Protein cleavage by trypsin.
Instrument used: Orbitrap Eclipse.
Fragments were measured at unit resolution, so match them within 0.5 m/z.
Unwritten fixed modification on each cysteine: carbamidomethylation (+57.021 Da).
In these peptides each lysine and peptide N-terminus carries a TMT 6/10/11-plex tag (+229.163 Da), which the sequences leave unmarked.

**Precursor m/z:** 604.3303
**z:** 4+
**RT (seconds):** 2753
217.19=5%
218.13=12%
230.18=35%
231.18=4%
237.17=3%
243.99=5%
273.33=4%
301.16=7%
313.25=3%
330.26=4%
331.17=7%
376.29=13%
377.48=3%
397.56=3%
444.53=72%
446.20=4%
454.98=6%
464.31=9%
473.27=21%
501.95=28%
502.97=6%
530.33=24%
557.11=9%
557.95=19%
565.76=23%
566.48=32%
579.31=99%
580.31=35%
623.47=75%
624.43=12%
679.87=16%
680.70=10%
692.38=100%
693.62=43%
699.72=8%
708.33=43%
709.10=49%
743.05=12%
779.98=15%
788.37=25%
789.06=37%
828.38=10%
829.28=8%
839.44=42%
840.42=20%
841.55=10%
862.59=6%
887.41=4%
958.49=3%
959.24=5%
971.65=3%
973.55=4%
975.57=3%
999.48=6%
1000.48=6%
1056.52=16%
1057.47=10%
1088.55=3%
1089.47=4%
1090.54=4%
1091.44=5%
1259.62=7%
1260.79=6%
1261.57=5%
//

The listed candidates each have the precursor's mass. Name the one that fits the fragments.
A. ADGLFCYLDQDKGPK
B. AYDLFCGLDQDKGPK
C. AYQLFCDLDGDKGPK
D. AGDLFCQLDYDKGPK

(B)
The counts of b and y ions that match are 17 for A, 21 for B, 12 for C and 11 for D.

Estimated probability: 0.99
Fragment ions: {"y1 +K": 376.29, "y2 +P": 473.27, "y2++": 237.17, "y3 +G": 530.33, "y4++ +K": 444.53, "y5++ +D": 501.95, "y6++ +Q": 565.76, "y7++ +D": 623.47, "y8++ +L": 679.87, "y9++ +G": 708.33, "y10++ +C": 788.37, "b1 +A": 301.16, "b2 +Y": 464.31, "b3 +D": 579.31, "b4 +L": 692.38, "b5 +F": 839.44, "b6 +C": 999.48, "b7 +G": 1056.52, "b13++": 971.65, "b2-H2O": 446.20, "y1 iso1": 377.48, "b3 iso1": 580.31, "b5 iso1": 840.42}